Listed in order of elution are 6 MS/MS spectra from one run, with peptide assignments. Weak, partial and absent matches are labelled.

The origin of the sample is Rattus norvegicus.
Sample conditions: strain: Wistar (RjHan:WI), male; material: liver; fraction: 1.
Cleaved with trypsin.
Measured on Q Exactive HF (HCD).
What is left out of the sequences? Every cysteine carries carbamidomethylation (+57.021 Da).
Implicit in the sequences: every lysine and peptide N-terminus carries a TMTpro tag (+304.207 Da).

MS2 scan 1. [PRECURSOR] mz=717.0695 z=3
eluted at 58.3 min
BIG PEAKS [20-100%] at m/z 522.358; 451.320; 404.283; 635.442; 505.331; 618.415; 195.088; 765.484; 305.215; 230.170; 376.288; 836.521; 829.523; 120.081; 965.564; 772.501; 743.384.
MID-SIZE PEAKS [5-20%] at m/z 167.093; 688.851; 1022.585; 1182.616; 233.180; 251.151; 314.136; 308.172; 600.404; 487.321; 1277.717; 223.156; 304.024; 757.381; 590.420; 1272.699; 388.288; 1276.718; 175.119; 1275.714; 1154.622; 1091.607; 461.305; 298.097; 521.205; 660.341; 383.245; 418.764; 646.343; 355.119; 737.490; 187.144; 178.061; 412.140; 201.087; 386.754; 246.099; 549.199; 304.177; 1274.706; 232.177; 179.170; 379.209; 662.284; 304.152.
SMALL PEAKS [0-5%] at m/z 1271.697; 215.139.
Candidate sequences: no peptide assigned

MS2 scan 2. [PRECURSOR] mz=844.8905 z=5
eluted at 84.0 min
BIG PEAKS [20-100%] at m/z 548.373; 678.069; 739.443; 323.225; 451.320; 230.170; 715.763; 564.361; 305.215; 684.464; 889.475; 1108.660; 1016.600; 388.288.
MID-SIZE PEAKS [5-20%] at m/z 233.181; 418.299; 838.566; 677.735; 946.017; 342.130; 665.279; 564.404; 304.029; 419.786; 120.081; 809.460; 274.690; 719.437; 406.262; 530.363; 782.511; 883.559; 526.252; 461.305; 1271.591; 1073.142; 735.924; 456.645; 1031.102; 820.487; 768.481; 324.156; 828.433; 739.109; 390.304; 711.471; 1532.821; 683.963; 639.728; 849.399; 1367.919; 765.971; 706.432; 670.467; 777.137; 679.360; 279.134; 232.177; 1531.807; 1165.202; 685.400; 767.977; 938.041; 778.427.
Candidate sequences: no reliable match

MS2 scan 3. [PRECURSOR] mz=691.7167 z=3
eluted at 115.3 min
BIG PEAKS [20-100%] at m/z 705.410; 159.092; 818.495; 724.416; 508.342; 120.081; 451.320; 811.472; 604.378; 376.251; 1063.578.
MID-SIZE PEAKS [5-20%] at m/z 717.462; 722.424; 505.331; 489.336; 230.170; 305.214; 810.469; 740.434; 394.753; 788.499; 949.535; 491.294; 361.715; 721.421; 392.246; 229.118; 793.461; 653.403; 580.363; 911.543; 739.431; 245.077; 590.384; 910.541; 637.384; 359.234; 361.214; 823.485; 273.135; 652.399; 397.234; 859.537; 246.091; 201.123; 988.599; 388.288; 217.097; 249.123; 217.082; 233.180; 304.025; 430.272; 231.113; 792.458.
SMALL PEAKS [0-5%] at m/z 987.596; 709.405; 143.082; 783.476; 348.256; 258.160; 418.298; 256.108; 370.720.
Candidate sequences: no confident match
Some peaks fit a peptide that may have been co-isolated: WLLAAAGVEFEEK, 3+, precursor 691.06. Ions: y1 451.320, y2 580.363, b2 604.378, y3 709.405, b3 717.462, b4 788.499, b5 859.537, b7 987.596

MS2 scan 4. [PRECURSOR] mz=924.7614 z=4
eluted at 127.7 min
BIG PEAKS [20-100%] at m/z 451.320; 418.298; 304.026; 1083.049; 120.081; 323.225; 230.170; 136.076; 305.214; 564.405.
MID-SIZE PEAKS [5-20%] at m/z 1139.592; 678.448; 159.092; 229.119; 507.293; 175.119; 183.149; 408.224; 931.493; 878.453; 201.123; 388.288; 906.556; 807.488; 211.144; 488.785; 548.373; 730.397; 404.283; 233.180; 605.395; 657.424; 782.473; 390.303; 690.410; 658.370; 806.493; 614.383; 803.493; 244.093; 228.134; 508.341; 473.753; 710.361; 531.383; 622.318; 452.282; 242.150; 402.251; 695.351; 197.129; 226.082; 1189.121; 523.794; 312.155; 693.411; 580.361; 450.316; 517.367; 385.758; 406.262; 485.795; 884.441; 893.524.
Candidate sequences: no confident match

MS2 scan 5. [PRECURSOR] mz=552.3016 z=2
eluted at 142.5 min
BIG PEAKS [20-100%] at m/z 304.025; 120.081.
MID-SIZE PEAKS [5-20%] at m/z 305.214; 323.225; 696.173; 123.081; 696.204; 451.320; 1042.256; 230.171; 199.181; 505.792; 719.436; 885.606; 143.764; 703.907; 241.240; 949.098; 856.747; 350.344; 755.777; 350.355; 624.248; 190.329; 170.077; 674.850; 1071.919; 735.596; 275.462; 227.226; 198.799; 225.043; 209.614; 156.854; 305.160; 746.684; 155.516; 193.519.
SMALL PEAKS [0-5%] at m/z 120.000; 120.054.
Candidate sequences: unknown

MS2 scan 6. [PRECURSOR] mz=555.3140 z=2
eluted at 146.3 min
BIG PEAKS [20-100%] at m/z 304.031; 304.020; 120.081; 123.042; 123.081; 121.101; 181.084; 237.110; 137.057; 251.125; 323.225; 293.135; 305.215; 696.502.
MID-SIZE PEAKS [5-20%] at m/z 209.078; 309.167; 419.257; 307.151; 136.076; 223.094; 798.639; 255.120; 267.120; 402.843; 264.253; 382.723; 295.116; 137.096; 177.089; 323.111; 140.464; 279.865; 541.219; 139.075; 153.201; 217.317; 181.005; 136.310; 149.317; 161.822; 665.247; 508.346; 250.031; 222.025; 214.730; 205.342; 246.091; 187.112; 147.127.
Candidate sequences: no reliable match